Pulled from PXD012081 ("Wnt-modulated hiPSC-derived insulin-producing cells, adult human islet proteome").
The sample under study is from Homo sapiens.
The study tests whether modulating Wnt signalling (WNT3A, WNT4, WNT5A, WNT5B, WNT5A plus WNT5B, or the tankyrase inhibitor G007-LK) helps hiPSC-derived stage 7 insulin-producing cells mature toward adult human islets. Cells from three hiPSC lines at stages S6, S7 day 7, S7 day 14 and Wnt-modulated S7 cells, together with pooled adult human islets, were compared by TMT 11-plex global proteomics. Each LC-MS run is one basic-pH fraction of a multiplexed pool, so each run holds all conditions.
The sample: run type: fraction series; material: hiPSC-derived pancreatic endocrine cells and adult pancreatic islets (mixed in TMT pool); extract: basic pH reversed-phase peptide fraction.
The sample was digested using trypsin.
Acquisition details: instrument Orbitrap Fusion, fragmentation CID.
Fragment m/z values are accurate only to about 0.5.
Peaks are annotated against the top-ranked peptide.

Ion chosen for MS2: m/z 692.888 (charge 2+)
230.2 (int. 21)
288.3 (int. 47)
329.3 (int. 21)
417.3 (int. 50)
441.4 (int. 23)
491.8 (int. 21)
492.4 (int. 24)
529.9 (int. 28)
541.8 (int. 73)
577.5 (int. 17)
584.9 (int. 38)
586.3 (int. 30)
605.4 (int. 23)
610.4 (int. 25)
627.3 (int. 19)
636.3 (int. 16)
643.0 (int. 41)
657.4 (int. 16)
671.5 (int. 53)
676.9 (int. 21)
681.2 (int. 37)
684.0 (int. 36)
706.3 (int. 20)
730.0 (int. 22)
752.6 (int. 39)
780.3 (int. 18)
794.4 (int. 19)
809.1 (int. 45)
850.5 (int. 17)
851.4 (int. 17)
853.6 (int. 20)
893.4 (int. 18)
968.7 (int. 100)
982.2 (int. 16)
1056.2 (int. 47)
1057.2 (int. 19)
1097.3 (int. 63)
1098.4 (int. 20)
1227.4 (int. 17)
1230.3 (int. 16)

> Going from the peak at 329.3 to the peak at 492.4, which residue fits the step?
Gap: 163.1 | Match: tyrosine (Y) | Residue mass: 163.1

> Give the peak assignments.
968.7 (b6); 417.3 (y3); 288.3 (y2); 684.0 (p-H2O++); 492.4 (b2); 605.4 (b3); 329.3 (b1); 853.6 (b5); 893.4 (y7); 780.3 (y6); 577.5 (a3)

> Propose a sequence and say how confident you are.
1. [TMT6plex]-VYLTFDELR [secure]

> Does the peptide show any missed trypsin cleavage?
No site was missed.

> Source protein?
Semaphorin-3C (SEMA3C, Q99985), residues 29 to 37.